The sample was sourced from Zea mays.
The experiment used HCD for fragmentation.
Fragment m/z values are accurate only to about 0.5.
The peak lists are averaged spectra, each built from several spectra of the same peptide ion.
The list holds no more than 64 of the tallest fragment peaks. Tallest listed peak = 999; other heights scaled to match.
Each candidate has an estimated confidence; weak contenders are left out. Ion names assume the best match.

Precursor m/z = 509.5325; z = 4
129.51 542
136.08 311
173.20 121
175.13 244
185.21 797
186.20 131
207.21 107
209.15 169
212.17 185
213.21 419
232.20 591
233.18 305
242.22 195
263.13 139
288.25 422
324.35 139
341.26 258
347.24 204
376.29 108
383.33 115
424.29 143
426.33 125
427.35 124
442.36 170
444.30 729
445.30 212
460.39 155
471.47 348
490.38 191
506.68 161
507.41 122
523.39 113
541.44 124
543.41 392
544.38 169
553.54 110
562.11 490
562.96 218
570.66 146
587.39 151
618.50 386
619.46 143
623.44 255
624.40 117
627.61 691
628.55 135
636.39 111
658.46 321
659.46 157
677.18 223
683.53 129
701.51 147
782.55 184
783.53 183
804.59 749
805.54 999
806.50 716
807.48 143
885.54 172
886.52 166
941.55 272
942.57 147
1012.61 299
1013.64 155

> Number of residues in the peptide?
17 amino acid residues.

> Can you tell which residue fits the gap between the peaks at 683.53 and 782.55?
The residue mass of valine (V) is 99.07, which matches the gap of 99.02.

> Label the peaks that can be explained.
175.13: y1
242.22: b2
288.25: y2
471.47: y7(2+)
490.38: y4
618.50: y5
619.46: y5+i
627.61: y10(2+)
677.18: y11(2+)
683.53: b6
782.55: b7
804.59: y6
941.55: y7
942.57: y7+i
1012.61: y8
1013.64: y8+i

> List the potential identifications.
* LKPNETVLQAHWQTTLR - very strong

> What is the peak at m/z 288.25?
At m/z 288.25: y2, corresponding to the last 2 residues (LR), charge 1+.

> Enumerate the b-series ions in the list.
b2, b6 and b7.

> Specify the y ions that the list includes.
y1, y2, y4, y5, y6, y7, y8, y10 and y11.